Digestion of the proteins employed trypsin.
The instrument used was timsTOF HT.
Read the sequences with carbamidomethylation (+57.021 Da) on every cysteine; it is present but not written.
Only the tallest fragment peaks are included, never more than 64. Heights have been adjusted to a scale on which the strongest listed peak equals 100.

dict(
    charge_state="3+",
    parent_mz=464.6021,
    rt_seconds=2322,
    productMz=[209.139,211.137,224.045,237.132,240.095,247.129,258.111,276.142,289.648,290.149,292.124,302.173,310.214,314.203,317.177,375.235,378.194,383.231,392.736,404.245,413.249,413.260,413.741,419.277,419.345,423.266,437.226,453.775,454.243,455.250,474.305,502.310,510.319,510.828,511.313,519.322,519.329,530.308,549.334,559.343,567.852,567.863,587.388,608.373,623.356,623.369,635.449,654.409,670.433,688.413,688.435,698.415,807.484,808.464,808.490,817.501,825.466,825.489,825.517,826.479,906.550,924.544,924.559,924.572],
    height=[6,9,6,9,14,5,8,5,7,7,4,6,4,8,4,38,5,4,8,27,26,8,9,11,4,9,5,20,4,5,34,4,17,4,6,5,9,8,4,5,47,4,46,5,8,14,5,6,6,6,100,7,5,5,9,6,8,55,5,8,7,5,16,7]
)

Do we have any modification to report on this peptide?
No.

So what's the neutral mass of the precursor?
From (m/z − 1.00728) × 3 we get 1390.784 Da.

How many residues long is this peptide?
A total of 12 residues.

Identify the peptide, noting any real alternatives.
EQPLVHTIVLSR (0.99)

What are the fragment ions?
688.435 [y6], 825.489 [y7], 567.852 [y10 2+], 587.388 [y5], 375.235 [y3], 474.305 [y4], 404.245 [y7-H2O 2+], 413.249 [y7 2+], 453.775 [y8-H2O 2+], 510.319 [y9-H2O 2+], 924.559 [y8], 240.095 [b2-H2O], 623.369 [y11-NH3 2+], 519.329 [y9 2+], 237.132 [int VH], 258.111 [b2], 906.550 [y8-H2O], 209.139 [int VH-CO], 670.433 [y6-H2O], 559.343 [y10-NH3 2+], 807.484 [y7-H2O], 808.464 [y7-NH3], 310.214 [int PLV]

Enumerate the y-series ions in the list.
y3, y4, y5, y6, y7, y8, y9 and y10.

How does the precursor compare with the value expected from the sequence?
We calculate m/z 464.6050, so the error is -6.3 ppm.

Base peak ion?
Ion: y6. m/z: 688.435. Corresponds to the last 6 residues (TIVLSR), charge 1+.